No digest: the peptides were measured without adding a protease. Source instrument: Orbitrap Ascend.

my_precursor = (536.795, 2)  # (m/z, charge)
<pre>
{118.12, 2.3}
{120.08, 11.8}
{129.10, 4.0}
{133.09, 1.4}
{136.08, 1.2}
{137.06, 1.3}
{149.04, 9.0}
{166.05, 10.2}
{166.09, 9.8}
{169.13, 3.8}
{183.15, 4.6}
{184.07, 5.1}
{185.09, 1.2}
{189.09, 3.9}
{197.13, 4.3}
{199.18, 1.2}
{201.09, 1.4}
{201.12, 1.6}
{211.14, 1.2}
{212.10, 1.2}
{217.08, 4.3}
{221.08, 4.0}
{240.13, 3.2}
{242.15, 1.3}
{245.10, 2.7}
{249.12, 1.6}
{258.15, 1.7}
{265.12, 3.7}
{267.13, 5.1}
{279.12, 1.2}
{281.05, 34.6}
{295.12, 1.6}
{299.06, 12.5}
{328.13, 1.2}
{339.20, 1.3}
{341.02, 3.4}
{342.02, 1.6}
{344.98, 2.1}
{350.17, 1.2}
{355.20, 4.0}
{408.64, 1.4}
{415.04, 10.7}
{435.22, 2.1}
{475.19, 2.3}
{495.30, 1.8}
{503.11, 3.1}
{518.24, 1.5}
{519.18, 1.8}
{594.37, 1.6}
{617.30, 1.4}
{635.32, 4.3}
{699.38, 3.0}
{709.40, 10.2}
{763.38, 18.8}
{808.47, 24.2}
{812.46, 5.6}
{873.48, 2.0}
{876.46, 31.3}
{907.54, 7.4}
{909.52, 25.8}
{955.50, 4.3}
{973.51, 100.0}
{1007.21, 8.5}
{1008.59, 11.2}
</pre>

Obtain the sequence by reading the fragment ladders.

The precursor sits at m/z 536.795 with charge 2+, so the neutral mass is 1071.575 Da.

From a start of water plus a proton (19.018), the y ions read from the C-terminal end:
y1 166.05: +147.03 = M(+15.99)
y2 265.12: +99.07 = V
y? 635.32: +370.20 = unidentified residues
y? 763.38: +128.06 = Q
y? 876.46: +113.08 = L/I
y? 973.51: +97.05 = P
Interval from the last y ion to the full peptide (MH+): 99.07 = V

For the b series, read from the N-terminus and start from a proton (1.007):
b2 197.13: +196.12 = a gap that could be P + V
b? 594.37: +397.24 = unidentified residues
b? 808.47: +214.10 = a gap that could be D + V
b? 907.54: +99.07 = V
From the final b ion to the full peptide (MH+, water subtracted): 147.03 = M(+15.99)

The complement of y 635.32 lies 156.10 from b 594.37: R

Putting the steps together: VPLQR[214.10 Da]VM(ox). This is not a full sequence. Leu and Ile weigh the same, so both are written L.

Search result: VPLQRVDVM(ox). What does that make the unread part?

214.10 = VD (calculated 214.095)
Its calculated mass is 1071.575 Da, and the precursor gives 1071.575.

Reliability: 0.95
Ions assigned: 973.51 is y8; 876.46 is y7; 909.52 is y8-CH4SO; 808.47 is b7; 763.38 is y6; 709.40 is internal-PLQRVD; 166.05 is y1; 907.54 is b8; 812.46 is y7-CH4SO; 183.15 is internal-PL-CO; 955.50 is y8-H2O; 197.13 is b2; 635.32 is y5; 169.13 is a2; 265.12 is y2; 699.38 is y6-CH4SO; 495.30 is internal-PLQR; 594.37 is b5; 201.12 is y2-CH4SO; 617.30 is y5-H2O; 339.20 is internal-PLQ; 242.15 is internal-LQ; 211.14 is internal-PL